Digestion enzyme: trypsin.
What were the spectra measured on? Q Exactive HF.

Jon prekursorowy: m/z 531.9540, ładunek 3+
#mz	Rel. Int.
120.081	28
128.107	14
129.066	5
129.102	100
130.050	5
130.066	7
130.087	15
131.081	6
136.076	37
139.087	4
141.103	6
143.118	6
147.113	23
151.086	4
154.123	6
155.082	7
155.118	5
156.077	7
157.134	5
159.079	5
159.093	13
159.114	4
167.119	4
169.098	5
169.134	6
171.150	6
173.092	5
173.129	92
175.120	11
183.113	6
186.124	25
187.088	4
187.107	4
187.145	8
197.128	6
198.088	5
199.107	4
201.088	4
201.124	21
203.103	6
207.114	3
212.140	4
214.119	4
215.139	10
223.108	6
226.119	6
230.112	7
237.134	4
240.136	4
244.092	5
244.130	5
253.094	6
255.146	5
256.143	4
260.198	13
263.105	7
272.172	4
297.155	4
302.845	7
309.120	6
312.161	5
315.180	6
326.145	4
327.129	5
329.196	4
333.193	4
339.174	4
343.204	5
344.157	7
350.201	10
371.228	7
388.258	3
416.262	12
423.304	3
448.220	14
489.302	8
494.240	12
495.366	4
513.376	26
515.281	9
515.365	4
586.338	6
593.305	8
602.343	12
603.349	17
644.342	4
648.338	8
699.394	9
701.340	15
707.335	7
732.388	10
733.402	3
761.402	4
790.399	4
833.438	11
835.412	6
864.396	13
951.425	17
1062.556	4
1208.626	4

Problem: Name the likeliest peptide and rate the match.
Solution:
1) TVGKFDITENTQLK, probability 0.99

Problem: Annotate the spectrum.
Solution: 129.102 y1-H2O, 173.129 a2, 120.081 imm F, 147.113 y1, 201.124 b2, 603.349 y5, 130.087 y1-NH3, 448.220 GKFD internal, 260.198 y2, 833.438 y7, 732.388 y6, 648.338 b6, 489.302 y4, 371.228 y3-NH3, 344.157 NTQ internal, 183.113 b2-H2O, 333.193 GKF internal, 326.145 NTQ-H2O internal, 240.136 b3-H2O, 1208.626 y10, 388.258 y3

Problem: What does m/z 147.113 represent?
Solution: The signal at m/z 147.113 corresponds to y1, namely the last residue (K), charge 1+.